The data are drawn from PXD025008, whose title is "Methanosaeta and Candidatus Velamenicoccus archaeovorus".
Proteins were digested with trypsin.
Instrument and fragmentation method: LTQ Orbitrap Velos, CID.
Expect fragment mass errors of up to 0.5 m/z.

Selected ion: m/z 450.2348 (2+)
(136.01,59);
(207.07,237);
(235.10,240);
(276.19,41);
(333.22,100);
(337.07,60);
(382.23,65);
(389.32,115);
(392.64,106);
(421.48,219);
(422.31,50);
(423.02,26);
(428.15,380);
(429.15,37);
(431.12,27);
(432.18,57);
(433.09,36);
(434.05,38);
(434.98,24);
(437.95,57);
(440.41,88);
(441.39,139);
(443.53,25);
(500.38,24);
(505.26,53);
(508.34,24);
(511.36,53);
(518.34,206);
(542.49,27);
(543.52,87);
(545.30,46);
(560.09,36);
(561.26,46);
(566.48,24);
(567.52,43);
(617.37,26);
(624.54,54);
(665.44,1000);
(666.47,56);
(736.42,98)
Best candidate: YAFELTR
Est. probability: 99%
PTMs: none
Mass error: +0.2 ppm
Backbone bonds with an ion: 5 of 6
Measured neutral mass: 898.455 Da
Residues the ladder does not order: T6-R7
Identified fragments:
  276.19 y2
  389.32 y3
  518.34 y4
  665.44 y5
  333.22 y5++
  736.42 y6
  235.10 b2
  382.23 b3
  511.36 b4
  500.38 y4-H2O
  207.07 a2
  441.39 p-H2O++
  666.47 y5 M+1